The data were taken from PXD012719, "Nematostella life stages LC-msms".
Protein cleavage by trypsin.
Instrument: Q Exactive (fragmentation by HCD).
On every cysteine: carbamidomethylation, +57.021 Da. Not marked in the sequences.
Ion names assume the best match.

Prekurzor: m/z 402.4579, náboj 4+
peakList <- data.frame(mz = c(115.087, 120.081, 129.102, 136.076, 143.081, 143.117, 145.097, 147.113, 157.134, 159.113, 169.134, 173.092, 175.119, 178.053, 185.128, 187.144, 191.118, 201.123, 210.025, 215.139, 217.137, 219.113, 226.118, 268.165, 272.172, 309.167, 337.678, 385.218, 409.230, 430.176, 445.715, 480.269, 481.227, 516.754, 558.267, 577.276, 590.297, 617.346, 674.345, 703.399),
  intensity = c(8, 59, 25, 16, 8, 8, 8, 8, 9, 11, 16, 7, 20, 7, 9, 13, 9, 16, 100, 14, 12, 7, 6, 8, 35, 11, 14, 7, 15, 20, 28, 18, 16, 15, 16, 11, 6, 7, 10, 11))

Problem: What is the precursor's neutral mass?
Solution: 1605.802 Da, from (m/z − 1.00728) × 4.

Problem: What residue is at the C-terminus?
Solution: R, that is, arginine.

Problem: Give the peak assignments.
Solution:
- 175.119: y1
- 272.172: y2
- 409.230: y3
- 480.269: y4
- 309.167: y5^2
- 674.345: y6
- 337.678: y6^2
- 445.715: y8^2
- 516.754: y10^2
- 173.092: b2
- 268.165: b3-18
- 145.097: a2
- 115.087: internal-AA-28
- 143.081: internal-AA
- 157.134: internal-IA-28
- 185.128: internal-IA
- 187.144: internal-TI-28
- 191.118: internal-AF-28
- 215.139: internal-TI
- 219.113: internal-AF
- 120.081: imm. F

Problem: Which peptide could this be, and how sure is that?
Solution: ATIAAFAASEGHAHPR, 99%

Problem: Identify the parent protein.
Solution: Protein lin-7 homolog (NEMVEDRAFT_v1g198917, A7RLN6), residues 76 to 91.

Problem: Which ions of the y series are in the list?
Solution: y1, y2, y3, y4, y5, y6, y8 and y10.

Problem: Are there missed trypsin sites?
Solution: Count: 0.

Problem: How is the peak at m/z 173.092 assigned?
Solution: Assignment for m/z 173.092: b2, i.e. the first 2 residues (AT), charge 1+.